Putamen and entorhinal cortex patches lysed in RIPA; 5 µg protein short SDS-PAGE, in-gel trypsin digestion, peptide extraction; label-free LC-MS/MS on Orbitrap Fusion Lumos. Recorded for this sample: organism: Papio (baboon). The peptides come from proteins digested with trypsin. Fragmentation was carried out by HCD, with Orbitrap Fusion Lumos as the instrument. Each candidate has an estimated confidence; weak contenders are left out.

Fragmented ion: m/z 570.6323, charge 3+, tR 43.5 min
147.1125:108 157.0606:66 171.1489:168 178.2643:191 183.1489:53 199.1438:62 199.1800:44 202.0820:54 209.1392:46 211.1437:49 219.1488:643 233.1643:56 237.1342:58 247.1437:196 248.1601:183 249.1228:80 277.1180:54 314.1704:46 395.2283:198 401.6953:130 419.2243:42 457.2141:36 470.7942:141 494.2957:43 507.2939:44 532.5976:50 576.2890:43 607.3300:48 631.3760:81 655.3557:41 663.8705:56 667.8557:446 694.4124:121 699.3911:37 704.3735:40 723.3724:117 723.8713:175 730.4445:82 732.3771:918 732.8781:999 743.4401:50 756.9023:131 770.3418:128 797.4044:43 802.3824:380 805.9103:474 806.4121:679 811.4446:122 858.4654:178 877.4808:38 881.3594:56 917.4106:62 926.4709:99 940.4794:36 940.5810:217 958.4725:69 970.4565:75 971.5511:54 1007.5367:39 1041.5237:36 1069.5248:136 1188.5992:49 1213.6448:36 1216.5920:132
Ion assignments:
y1 +K 147.1125
y2 +T 248.1601
y3 +F 395.2283
y4 +V 494.2957
y6 +SI 694.4124
y9 +PTN(deam) 1007.5367
y12++ +GNR 667.8557
y13++ +E 732.3771
y14++ +F 805.9103
b2 +VF 247.1437
b11 1216.5920
y13-H2O++ 723.3724
y14-NH3++ 797.4044
a2 219.1488
a11 1188.5992
int(FT) 249.1228
int(FE) 277.1180
int(EGNR) 457.2141
y13-H2O++ isotope 723.8713
y13++ isotope 732.8781
y14++ isotope 806.4121
Matches: {"VFEGNRPTN(deam)SIVFTK": "probable, 90%", "VFEGN(deam)RPTNSIVFTK": "outside chance, 5%"}
The fragments leave the site open.
Modified residues: deamidation on N9; Elemental formula: C77H120N20O24; Monoisotopic mass: 1708.8784 Da; Explained intensity: 61%; From protein: Glucose-6-phosphate isomerase (GPI, A0A2I3NEH6); Neutral mass: 1708.875 Da